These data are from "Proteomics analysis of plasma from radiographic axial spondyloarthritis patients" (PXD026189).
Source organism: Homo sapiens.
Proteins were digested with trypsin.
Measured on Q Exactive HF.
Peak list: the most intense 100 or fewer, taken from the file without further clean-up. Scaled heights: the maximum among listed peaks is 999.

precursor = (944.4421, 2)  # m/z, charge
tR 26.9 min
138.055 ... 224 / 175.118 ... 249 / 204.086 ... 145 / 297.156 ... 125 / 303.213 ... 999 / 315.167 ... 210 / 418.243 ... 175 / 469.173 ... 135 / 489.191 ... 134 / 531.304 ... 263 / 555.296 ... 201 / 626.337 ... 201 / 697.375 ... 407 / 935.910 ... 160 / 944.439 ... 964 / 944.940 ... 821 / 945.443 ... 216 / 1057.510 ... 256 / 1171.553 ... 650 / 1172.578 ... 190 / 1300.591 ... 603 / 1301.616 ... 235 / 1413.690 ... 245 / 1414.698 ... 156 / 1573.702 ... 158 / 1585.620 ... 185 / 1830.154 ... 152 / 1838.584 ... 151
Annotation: y1 +R 175.118, y2 +K 303.213, y3 +D 418.243, y4 +H 555.296, y5 +A 626.337, y6 +A 697.375, y9 +SC(+57.02)I 1057.510, y10 +N 1171.553, y11 +E 1300.591, y12 +I 1413.690, y13 +C(+57.02) 1573.702, b3 +NSL 315.167, b3-H2O 297.156, p-NH3²⁺ 935.910, p²⁺ 944.439, p²⁺ 13C 944.940, p²⁺ 13C2 945.443, y12 13C 1414.698
Sequence: NSLC(+57.02)IENSC(+57.02)IAAHDKR
Chance of being right: 99%
Also possible: none found
Modified residues: carbamidomethylation on C4 and carbamidomethylation on C9
Calculated monoisotopic mass: 1886.8727 Da
Precursor mass error: -1.6 ppm
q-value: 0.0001
Protein: Transforming growth factor-beta-induced protein ig-h3 (TGFBI, Q15582)
Species: Homo sapiens
Measured neutral mass: 1886.870 Da